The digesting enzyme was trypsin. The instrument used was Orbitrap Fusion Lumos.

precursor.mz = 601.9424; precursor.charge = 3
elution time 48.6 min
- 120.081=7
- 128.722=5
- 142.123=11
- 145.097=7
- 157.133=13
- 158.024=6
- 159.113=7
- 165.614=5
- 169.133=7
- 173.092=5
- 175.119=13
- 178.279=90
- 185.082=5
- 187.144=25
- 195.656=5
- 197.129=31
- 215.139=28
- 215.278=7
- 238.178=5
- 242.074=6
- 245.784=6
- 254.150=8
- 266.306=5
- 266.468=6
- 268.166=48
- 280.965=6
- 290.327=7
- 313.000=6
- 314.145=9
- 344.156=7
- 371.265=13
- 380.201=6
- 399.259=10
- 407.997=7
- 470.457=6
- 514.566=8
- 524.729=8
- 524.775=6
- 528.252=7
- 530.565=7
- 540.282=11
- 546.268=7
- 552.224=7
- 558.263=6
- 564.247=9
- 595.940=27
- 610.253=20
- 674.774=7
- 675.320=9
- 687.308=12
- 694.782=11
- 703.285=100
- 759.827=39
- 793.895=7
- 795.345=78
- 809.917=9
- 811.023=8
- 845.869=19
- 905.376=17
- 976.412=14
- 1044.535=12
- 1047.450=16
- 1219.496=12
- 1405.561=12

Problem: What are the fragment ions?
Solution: {"120.081": "F immonium", "145.097": "internal TA-CO", "173.092": "internal TA", "175.119": "y1", "187.144": "a2", "197.129": "b2-H2O", "215.139": "b2", "268.166": "b3-H2O", "371.265": "a4", "399.259": "b4", "528.252": "y4", "530.565": "y15 3+", "564.247": "y16 3+", "595.940": "precursor-H2O 3+", "610.253": "y11 2+", "674.774": "y12 2+", "675.320": "y5", "703.285": "y13 2+", "759.827": "y14 2+", "795.345": "y15 2+", "845.869": "y16 2+", "905.376": "y7", "976.412": "y8", "1047.450": "y9", "1219.496": "y11", "1405.561": "y13"}

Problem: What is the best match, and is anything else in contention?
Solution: LTAIGEGDAADDFESHR
P(correct): 99%